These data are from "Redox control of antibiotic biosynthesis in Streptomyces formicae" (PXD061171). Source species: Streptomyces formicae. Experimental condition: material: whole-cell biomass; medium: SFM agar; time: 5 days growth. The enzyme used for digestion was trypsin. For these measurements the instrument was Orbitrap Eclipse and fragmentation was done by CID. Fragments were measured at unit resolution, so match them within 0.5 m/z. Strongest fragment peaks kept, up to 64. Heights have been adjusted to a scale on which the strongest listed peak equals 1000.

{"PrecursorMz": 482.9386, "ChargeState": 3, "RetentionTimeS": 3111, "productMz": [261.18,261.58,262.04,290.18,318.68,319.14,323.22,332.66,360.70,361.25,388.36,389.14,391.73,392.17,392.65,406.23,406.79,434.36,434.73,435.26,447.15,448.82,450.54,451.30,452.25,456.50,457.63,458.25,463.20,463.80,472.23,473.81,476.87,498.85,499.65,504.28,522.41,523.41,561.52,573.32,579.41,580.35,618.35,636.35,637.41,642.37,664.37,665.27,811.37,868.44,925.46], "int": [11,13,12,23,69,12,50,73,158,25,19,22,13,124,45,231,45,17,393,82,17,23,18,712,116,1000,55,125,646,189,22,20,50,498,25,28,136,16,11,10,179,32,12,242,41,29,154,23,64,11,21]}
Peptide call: [+304.2071]-AQC[+57.0215]FGGAK[+304.2071]
Chance of being right: 99%
Chemical formula: C51[13C]14H105N13[15N]4O17S
Calculated mass: 1445.7946 Da
Matched intensity: 63%
Bond coverage: 6 of 7
From protein: methylmalonate-semialdehyde dehydrogenase (CoA acylating) (KY5_7614, A0A291QM61)
Protein positions: 245-252
Organism: Streptomyces formicae
Precursor neutral mass: 1445.794 Da
Order not shown by the fragments: A1-Q2
Assignments: 290.18 (y3^2+) | 318.68 (y4^2+) | 392.17 (y5^2+) | 406.23 (b4^2+) | 434.73 (b5^2+) | 451.30 (y1) | 452.25 (y1 13C) | 463.20 (b6^2+) | 472.23 (y6^2+) | 498.85 (b7^2+) | 504.28 (b2) | 522.41 (y2) | 523.41 (y2 13C) | 579.41 (y3) | 580.35 (y3 13C) | 636.35 (a3 or y4) | 664.37 (b3) | 665.27 (b3 13C) | 811.37 (b4) | 868.44 (b5) | 925.46 (b6)